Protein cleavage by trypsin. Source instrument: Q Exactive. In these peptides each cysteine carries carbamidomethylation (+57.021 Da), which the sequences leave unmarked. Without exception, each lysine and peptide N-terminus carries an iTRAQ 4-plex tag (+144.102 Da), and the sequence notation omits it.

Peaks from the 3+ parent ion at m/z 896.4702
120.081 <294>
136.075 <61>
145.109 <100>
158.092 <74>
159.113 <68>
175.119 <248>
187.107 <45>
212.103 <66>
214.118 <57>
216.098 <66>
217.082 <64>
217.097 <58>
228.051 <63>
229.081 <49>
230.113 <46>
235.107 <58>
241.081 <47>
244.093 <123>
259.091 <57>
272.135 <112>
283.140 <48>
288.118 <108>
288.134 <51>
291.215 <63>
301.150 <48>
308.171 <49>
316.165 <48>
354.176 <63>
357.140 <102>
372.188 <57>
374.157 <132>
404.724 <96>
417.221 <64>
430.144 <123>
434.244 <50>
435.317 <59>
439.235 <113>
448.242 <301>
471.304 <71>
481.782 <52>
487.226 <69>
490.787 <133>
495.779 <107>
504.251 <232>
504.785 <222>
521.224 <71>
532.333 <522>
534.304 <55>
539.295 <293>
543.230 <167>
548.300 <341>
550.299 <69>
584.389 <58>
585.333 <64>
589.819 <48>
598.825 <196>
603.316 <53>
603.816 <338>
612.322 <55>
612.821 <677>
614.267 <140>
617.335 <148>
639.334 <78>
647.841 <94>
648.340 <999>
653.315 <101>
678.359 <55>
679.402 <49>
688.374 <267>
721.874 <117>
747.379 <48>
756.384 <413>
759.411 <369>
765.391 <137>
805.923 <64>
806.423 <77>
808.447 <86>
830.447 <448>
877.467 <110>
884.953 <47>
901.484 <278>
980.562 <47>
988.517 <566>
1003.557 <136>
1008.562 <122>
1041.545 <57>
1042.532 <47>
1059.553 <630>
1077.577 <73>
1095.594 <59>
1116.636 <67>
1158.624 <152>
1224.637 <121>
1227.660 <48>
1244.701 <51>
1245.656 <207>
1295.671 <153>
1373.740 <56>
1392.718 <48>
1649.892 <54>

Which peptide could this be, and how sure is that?
KN(+0.98)FESLSEAFSVASAAAALSQNR 99%

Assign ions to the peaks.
[(175.119, "y1"), (417.221, "y3"), (504.251, "y4"), (617.335, "y5"), (688.374, "y6"), (759.411, "y7"), (830.447, "y8"), (901.484, "y9"), (988.517, "y10"), (1059.553, "y11"), (1158.624, "y12"), (1245.656, "y13"), (1392.718, "y14"), (532.333, "b2"), (679.402, "b3"), (808.447, "b4"), (404.724, "b4^2+"), (448.242, "b5^2+"), (1008.562, "b6"), (504.785, "b6^2+"), (1095.594, "b7"), (548.300, "b7^2+"), (1224.637, "b8"), (612.821, "b8^2+"), (1295.671, "b9"), (648.340, "b9^2+"), (721.874, "b10^2+"), (765.391, "b11^2+"), (158.092, "y1-17"), (272.135, "y2-17"), (487.226, "y4-17"), (1041.545, "y11-18"), (1042.532, "y11-17"), (877.467, "b5-18"), (439.235, "b5-18^2+"), (495.779, "b6-18^2+"), (1077.577, "b7-18"), (539.295, "b7-18^2+"), (603.816, "b8-18^2+"), (639.334, "b9-18^2+"), (756.384, "b11-18^2+"), (805.923, "b12-18^2+"), (884.953, "b14-18^2+"), (980.562, "a6"), (159.113, "internal-SV-28"), (187.107, "internal-SV"), (212.103, "internal-ASA-18"), (214.118, "internal-AAA"), (216.098, "internal-SQ"), (217.082, "internal-ES"), (217.097, "internal-FS-18"), (230.113, "internal-ASA"), (235.107, "internal-FS"), (288.118, "internal-SEA"), (301.150, "internal-ASAA"), (120.081, "imm(F)"), (145.109, "cleaved tag"), (806.423, "b12-18^2+ isotope")]

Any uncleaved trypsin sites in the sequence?
1 skipped, after K1.

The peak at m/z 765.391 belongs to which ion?
The signal at m/z 765.391 is annotated b11^2+: the first 11 residues (KNFESLSEAFS), charge 2+.

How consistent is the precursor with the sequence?
theoretical_mz=896.4675; error=+3.0 ppm.

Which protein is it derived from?
Dolichyl-diphosphooligosaccharide--protein glycosyltransferase subunit 2 (Rpn2, Q9DBG6), residues 244 to 266.